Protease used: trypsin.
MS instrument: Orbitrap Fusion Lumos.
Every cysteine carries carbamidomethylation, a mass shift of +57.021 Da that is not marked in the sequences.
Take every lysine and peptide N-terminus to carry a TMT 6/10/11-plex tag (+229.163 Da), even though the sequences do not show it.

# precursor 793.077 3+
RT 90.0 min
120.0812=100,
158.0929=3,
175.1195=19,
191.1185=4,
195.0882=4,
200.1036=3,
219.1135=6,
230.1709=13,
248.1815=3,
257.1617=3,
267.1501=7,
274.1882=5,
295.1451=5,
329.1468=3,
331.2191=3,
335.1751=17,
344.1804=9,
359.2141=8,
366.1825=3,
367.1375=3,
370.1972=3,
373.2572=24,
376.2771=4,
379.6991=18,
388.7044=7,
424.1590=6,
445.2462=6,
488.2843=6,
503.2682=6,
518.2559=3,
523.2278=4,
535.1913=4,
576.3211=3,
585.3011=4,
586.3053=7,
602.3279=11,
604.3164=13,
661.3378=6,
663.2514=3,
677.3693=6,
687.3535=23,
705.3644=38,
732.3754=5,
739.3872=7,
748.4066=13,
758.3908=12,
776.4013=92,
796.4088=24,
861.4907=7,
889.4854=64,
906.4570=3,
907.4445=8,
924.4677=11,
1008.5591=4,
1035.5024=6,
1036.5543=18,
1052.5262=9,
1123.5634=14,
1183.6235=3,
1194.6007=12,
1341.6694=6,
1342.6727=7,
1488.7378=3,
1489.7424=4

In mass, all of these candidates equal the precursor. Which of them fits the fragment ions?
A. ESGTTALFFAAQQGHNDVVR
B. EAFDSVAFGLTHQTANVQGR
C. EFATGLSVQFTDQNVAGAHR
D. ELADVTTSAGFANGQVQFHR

Answer A: ESGTTALFFAAQQGHNDVVR. The counts of b and y ions that match are 22 for A, 2 for B, 2 for C and 2 for D.

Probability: 99%
Annotation: {"175.1195": "y1", "274.1882": "y2", "373.2572": "y3", "488.2843": "y4", "602.3279": "y5", "739.3872": "y6", "370.1972": "y6^2+", "796.4088": "y7", "924.4677": "y8", "1052.5262": "y9", "1123.5634": "y10", "1194.6007": "y11", "1341.6694": "y12", "1488.7378": "y13", "359.2141": "b1", "503.2682": "b3", "604.3164": "b4", "705.3644": "b5", "776.4013": "b6", "889.4854": "b7", "1036.5543": "b8", "1183.6235": "b9", "158.0929": "y1-17", "257.1617": "y2-17", "585.3011": "y5-17", "906.4570": "y8-18", "907.4445": "y8-17", "1035.5024": "y9-17", "518.2559": "y9-17^2+", "586.3053": "b4-18", "687.3535": "b5-18", "758.3908": "b6-18", "331.2191": "a1", "576.3211": "a4", "677.3693": "a5", "748.4066": "a6", "861.4907": "a7", "1008.5591": "a8", "191.1185": "internal-FA-28", "195.0882": "internal-GH", "200.1036": "internal-AQ", "219.1135": "internal-FA", "267.1501": "internal-FF-28", "295.1451": "internal-FF", "329.1468": "internal-NDV", "366.1825": "internal-FFA", "367.1375": "internal-HND", "424.1590": "internal-GHND", "120.0812": "imm. F", "230.1709": "intact tag", "1342.6727": "y12 isotope", "1489.7424": "y13 isotope"}